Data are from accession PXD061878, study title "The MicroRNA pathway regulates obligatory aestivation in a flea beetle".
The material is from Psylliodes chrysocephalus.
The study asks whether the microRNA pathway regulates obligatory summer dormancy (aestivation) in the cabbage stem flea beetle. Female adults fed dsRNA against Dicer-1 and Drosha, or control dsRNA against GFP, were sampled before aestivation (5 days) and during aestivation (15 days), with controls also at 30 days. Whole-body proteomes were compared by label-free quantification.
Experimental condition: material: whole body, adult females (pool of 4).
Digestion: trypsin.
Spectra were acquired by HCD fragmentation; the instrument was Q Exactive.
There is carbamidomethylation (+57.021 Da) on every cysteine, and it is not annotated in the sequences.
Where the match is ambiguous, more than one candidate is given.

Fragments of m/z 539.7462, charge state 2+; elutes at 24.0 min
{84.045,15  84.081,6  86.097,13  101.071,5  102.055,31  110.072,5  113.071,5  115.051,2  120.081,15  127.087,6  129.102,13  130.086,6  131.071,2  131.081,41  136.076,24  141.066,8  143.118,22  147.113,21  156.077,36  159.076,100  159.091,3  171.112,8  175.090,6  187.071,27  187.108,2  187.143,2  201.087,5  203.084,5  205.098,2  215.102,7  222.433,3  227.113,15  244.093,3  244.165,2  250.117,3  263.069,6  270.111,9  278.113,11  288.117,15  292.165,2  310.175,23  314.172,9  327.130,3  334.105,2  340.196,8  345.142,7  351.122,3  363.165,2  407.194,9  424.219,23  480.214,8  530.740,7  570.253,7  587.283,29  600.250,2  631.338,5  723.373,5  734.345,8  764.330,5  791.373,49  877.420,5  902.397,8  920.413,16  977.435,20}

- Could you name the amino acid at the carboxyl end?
  K, lysine.

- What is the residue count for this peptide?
  It has 9 residues.

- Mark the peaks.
  84.045 = imm. E-H2O, 84.081 = imm. K-NH3, 102.055 = imm. E, 120.081 = imm. F, 129.102 = y1-H2O, 130.086 = y1-NH3, 131.081 = a2, 136.076 = imm. Y, 141.066 = b2-H2O, 147.113 = y1, 159.076 = b2, 187.071 = int(GE), 205.098 = int(GF), 244.093 = int(GEG), 250.117 = int(YN-CO), 270.111 = b3-H2O, 278.113 = int(YN), 288.117 = b3, 292.165 = y2-H2O, 310.175 = y2, 327.130 = b4-H2O, 345.142 = b4, 407.194 = y3-NH3, 424.219 = y3, 480.214 = y8-H2O 2+, 530.740 = parent-H2O 2+, 570.253 = y4-NH3, 587.283 = y4, 734.345 = y5, 791.373 = y6, 902.397 = y7-H2O, 920.413 = y7, 977.435 = y8

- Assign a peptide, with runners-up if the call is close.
  1) TGEGFYNYK (confidence 0.99)